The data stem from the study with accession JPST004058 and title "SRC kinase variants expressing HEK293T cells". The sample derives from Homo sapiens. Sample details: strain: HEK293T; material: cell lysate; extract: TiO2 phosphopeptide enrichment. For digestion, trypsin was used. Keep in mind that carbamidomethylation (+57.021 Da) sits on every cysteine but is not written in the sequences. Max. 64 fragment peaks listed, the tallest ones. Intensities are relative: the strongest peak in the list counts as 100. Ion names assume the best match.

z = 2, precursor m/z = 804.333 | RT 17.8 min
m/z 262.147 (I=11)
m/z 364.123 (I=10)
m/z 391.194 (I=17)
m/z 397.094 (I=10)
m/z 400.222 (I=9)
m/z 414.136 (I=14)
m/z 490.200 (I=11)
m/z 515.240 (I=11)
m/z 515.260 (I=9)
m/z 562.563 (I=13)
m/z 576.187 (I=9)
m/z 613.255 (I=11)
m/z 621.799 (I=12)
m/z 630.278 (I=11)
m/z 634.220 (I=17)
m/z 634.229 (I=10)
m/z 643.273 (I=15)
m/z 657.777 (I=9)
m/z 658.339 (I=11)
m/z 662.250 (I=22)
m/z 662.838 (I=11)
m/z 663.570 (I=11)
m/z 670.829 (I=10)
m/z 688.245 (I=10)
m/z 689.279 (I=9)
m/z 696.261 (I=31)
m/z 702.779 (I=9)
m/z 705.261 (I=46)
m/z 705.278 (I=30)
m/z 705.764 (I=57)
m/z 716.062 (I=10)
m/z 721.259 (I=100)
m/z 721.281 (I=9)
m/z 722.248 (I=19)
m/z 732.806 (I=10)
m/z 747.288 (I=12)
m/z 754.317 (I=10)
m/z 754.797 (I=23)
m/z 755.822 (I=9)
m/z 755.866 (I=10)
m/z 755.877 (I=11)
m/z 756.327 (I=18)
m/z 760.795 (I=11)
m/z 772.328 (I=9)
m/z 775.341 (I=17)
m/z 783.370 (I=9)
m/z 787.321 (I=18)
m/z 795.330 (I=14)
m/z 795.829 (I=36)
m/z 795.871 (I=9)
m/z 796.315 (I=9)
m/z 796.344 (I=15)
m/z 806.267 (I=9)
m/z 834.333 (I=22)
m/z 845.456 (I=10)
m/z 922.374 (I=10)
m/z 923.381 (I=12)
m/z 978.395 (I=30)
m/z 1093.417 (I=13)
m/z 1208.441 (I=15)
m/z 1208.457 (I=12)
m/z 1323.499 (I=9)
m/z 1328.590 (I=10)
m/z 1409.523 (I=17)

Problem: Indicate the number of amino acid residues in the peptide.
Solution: Number of residues: 14.

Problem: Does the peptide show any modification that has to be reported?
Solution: Yes. On the peptide: phosphorylation on Y11.

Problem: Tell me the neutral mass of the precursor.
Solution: Mass (neutral) 1606.651 Da, computed as (m/z − 1.00728) × 2.

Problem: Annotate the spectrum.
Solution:
721.259 y5
705.764 y12(2+) isotope
705.261 y12(2+)
795.829 p-NH3(2+)
696.261 y12-H2O(2+)
978.395 y8
754.797 y13(2+)
834.333 y6
756.327 b8-H2O
391.194 y3
634.220 y4
1409.523 y12
1208.441 y10
795.330 p-H2O(2+)
1093.417 y9
613.255 b6-NH3
262.147 y2
515.240 b5
630.278 b6
400.222 b4

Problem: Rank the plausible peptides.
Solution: VVSNDDGSISY(+79.97)ESR
Probability: 99%
Other candidates: none found

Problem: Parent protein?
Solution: Protein strawberry notch homolog 1 (SBNO1, A3KN83), residues 897 to 910.

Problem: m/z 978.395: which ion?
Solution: The peak at m/z 978.395 comes from y8, that is, the last 8 residues (GSISYESR), charge 1+.

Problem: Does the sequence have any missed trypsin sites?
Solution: Missed sites: 0.

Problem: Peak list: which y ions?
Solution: y2, y3, y4, y5, y6, y8, y9, y10, y12 and y13.